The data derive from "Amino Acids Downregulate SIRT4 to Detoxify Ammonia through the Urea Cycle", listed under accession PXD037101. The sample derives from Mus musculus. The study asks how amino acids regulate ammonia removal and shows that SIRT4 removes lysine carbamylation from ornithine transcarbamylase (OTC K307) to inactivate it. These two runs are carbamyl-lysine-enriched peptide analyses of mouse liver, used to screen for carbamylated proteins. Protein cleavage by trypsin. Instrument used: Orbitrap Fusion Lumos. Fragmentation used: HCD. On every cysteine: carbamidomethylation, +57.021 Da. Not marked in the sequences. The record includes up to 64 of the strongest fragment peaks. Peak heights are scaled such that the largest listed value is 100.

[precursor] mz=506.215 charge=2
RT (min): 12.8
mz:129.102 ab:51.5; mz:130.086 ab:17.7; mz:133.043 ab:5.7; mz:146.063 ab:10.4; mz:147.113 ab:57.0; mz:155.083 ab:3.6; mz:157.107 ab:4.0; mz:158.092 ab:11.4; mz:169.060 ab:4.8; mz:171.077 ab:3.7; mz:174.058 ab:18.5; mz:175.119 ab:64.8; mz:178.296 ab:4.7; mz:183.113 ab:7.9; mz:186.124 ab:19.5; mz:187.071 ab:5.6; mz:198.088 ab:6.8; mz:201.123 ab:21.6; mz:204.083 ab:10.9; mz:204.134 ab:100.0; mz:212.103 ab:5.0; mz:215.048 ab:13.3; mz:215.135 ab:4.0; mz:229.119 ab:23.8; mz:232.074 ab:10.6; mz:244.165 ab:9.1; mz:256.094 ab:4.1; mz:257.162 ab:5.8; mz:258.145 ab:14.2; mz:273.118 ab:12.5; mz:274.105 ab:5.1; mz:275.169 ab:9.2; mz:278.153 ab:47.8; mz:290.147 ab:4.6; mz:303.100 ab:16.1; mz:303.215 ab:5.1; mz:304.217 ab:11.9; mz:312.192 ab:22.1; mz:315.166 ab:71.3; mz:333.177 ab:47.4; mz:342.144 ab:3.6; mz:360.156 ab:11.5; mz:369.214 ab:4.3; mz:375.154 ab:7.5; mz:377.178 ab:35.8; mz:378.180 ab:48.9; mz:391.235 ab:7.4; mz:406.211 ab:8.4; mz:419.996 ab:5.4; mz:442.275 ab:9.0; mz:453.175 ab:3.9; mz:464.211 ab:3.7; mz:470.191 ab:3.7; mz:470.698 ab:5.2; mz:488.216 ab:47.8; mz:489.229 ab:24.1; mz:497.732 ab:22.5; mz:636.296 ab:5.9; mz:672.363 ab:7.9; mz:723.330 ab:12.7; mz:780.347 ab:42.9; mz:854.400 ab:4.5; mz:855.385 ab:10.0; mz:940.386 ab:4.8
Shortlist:
1) ACGSETMQK (prob. 99%)
Elemental formula: C38H66N12O16S2; Theoretical neutral mass: 1010.4161 Da; Bond coverage: 7 of 8; Organism: Mus musculus; Neutral mass: 1010.415 Da
What each peak is:
y1-H2O: 129.102
y1-NH3: 130.086
imm. C(cam): 133.043
y1: 147.113
a2: 204.083
b2: 232.074
y2-H2O: 257.162
y2-NH3: 258.145
y2: 275.169
y3: 406.211
y8++: 470.698
y5: 636.296
y6: 723.330
y7: 780.347
y8: 940.386